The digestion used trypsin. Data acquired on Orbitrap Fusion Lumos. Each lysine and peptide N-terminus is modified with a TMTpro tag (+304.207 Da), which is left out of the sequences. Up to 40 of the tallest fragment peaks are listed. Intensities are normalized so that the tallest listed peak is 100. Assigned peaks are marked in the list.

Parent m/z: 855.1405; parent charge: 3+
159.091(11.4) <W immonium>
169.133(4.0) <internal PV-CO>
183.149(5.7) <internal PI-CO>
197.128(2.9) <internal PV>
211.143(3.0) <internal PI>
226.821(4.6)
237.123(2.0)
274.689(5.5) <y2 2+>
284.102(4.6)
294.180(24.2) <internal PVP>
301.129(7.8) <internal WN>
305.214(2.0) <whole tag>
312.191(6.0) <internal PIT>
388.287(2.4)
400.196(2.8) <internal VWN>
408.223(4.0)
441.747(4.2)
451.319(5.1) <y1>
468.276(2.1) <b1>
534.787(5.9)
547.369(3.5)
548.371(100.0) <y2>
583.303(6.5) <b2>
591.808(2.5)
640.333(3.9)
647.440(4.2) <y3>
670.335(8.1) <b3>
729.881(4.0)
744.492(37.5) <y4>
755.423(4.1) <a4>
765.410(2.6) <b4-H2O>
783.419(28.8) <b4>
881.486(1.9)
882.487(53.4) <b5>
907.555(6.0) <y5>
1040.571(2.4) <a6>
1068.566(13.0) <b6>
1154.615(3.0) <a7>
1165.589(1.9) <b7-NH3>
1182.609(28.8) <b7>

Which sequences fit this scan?
YDSIVWNPITYYPVPK (very strong)